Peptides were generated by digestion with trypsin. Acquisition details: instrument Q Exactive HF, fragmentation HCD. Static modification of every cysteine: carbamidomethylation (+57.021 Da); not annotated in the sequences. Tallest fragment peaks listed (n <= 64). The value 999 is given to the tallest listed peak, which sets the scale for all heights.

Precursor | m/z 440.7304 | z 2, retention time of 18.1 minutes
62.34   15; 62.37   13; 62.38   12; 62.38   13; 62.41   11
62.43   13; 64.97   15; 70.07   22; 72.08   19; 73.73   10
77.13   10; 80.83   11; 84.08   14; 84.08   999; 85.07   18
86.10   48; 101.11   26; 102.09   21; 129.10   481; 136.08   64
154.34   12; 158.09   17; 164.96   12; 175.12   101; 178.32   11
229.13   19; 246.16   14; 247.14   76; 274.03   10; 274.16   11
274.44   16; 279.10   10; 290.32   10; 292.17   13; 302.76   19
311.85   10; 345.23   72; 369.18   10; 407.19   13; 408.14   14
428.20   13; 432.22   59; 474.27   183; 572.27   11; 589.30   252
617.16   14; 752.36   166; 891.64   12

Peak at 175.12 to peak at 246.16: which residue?
Gap of 71.04 observed, consistent with residue mass 71.04 for alanine (A).

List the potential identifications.
- KYDEVAR (prob. 99%)

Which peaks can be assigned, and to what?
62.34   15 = unknown; 62.37   13 = unknown; 62.38   12 = unknown; 62.38   13 = unknown; 62.41   11 = unknown
62.43   13 = unknown; 64.97   15 = unknown; 70.07   22 = unknown; 72.08   19 = imm(V); 73.73   10 = unknown
77.13   10 = unknown; 80.83   11 = unknown; 84.08   14 = unknown; 84.08   999 = imm(K-NH3); 85.07   18 = unknown
86.10   48 = unknown; 101.11   26 = a1+; 102.09   21 = unknown; 129.10   481 = unknown; 136.08   64 = imm(Y)
154.34   12 = unknown; 158.09   17 = y1-NH3+; 164.96   12 = unknown; 175.12   101 = y1+; 178.32   11 = unknown
229.13   19 = y2-NH3+; 246.16   14 = y2+; 247.14   76 = unknown; 274.03   10 = unknown; 274.16   11 = b2-H2O+
274.44   16 = unknown; 279.10   10 = unknown; 290.32   10 = unknown; 292.17   13 = b2+; 302.76   19 = unknown
311.85   10 = unknown; 345.23   72 = y3+; 369.18   10 = unknown; 407.19   13 = b3+; 408.14   14 = internal YDE
428.20   13 = unknown; 432.22   59 = precursor-NH3++; 474.27   183 = y4+; 572.27   11 = y5-NH3+; 589.30   252 = y5+
617.16   14 = unknown; 752.36   166 = y6+; 891.64   12 = unknown

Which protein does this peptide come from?
Tropomyosin-1, isoforms 33/34 (Tm1, P49455), residues 161 to 167; number of other genes with the same peptide: 2.

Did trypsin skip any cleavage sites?
The missed-cleavage count is 1, with no cut after K1.